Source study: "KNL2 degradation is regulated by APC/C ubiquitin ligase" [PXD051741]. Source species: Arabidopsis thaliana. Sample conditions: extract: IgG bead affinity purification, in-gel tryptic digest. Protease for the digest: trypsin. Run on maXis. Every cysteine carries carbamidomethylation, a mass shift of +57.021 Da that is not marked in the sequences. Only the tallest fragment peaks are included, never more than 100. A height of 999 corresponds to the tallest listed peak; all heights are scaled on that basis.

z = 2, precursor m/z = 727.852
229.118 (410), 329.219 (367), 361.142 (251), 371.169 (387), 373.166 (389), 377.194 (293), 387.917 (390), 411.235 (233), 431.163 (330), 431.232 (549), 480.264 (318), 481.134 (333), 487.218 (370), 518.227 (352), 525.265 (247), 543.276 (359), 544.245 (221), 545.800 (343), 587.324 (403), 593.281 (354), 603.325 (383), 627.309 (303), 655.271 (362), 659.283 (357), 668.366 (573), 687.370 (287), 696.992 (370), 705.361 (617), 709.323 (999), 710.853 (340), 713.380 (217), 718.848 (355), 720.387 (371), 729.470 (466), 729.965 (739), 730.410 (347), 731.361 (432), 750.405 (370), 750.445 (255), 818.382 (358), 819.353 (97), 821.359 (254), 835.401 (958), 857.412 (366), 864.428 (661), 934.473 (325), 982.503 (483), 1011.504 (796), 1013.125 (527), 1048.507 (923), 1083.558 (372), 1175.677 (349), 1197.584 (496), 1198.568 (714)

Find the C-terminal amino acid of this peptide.
Arginine, i.e. R.

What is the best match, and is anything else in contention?
#1 EKDAFNYGVQQR (prob. 0.99)

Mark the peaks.
1011.50: y8; 864.43: y7; 431.23: y3; 1197.58: y10; 587.32: y5; 373.17: b3; 718.85: parent-H2O++

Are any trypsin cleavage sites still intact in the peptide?
1: after K2.